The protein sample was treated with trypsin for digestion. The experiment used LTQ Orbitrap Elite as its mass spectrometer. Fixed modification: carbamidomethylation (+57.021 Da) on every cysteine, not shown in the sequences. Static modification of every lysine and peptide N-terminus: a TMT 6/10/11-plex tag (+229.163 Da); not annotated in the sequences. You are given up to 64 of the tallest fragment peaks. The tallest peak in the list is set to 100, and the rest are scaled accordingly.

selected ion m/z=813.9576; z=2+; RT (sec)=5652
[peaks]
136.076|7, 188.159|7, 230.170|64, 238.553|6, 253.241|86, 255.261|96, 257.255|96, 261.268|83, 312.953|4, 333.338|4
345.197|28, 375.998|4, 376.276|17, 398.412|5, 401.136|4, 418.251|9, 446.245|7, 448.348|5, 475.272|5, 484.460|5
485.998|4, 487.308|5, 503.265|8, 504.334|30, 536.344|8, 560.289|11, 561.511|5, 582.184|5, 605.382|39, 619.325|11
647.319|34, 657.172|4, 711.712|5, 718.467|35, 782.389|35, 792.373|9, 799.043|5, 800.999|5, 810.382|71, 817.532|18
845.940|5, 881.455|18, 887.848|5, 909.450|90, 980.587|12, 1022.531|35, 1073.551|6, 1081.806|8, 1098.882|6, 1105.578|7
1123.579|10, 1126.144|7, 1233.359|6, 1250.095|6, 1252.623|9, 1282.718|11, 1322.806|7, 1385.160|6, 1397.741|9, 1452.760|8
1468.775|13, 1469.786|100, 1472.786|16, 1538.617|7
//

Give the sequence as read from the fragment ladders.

The precursor has m/z 813.9576 and charge 2+, which gives a neutral mass of 1625.901 Da.

y ladder from the C-terminus, baseline water + proton = 19.018:
y1 376.276: +357.258 = K(+229.16)
y2 504.334: +128.058 = Q
y3 605.382: +101.048 = T
y4 718.467: +113.085 = L/I
y5 817.532: +99.065 = V
y6 980.587: +163.055 = Y
y? 1282.718: +302.131 = a gap of unknown composition
From the end of the y ladder to the whole peptide (MH+): 344.19 = D with the terminal +229.16

Beginning at a proton (1.007), read the b ions from the N-terminus:
b1 345.197: +344.190 = D with the terminal +229.16
b2 446.245: +101.048 = T
b3 503.265: +57.020 = G
b4 560.289: +57.024 = G
b5 647.319: +87.030 = S
b6 810.382: +163.063 = Y
b7 909.450: +99.068 = V
b8 1022.531: +113.081 = L/I
b9 1123.579: +101.048 = T
(MH+ - H2O) less the final b ion: 485.32 = a gap that could be K(+229.16) + Q

It matches DTGGSYVITQK, which is 1625.903 Da by calculation. Caveat: nothing in these steps tells L from I.

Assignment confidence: 99%
Assigned peaks:
Y immonium	136.076
cleaved tag	230.170
b1	345.197
y1	376.276
a2	418.251
b2	446.245
a3	475.272
y2-NH3	487.308
b3	503.265
y2	504.334
b4	560.289
y3	605.382
a5	619.325
b5	647.319
y4	718.467
a6	782.389
b6-H2O	792.373
b6	810.382
y5	817.532
a7	881.455
b7	909.450
y6	980.587
b8	1022.531
b9-H2O	1105.578
b9	1123.579
y10	1282.718